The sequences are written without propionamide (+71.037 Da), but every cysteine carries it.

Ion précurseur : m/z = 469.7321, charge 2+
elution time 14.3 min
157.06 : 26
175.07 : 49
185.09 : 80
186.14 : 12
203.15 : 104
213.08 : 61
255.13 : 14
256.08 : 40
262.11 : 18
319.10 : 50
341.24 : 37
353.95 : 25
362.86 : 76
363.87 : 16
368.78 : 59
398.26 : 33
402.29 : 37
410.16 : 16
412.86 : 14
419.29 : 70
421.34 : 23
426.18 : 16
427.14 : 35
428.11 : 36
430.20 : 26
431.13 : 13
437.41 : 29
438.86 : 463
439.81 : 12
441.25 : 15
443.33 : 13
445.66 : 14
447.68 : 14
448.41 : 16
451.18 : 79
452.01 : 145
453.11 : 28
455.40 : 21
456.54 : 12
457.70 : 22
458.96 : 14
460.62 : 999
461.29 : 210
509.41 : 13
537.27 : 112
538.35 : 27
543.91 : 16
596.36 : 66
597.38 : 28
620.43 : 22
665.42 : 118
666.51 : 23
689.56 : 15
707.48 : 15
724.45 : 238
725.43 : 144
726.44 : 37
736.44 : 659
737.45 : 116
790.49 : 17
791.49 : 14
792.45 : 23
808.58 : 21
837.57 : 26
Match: TTAQAFGDK
Confidence: confident
Formula: C40H63N11O15 | Calculated monoisotopic mass: 937.4505 Da | Precursor mass error: -0.9 ppm | Bonds covered: 6 of 8 | Measured neutral mass: 937.450 Da | Stretches of unproven order: A5-F6, G7-D8
Fragment ions: 460.62 p-H2O 2+; 736.44 y7; 665.42 y6; 737.45 y7 13C; 537.27 y5; 203.15 b2; 185.09 b2-H2O; 419.29 y8 2+; 368.78 y7 2+; 319.10 y3; 175.07 a2; 402.29 b4; 538.35 y5 13C; 837.57 y8; 792.45 b8; 666.51 y6 13C; 620.43 b6; 455.40 b5-H2O

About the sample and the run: Conditions of this sample: run type: fraction series; organism: Methanosaeta and Candidatus Velamenicoccus archaeovorus (enrichment culture); material: cells; medium: methanogenic medium with limonene as carbon source; extract: 10 000 S pellet (10kS cells); fraction: gel slice 02. The peptides result from digestion with trypsin. Spectra were recorded on LTQ Orbitrap Velos using CID fragmentation. Fragment masses are of low resolution, good to about 0.5 m/z.